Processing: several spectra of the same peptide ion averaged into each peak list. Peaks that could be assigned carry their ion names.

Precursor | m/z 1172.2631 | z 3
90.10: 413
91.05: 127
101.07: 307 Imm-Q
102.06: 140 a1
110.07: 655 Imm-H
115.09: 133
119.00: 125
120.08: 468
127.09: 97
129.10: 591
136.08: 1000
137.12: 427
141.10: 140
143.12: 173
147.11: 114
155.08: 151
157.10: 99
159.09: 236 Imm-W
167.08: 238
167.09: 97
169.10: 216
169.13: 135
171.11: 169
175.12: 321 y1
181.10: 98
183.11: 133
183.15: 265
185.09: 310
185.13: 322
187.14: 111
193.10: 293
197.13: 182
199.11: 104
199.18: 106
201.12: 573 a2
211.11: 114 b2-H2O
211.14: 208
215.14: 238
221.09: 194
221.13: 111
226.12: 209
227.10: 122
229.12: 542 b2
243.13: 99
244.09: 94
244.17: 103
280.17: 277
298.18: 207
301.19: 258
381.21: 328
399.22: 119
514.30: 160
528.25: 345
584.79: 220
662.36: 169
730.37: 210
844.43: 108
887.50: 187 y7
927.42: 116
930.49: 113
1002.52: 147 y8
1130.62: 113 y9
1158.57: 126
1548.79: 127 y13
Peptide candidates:
#1 EVLPPQHNCLHQLWSALSTTEKDQLEQITR: toss-up

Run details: Material from Escherichia coli was analysed. The peptide ions were fragmented by HCD.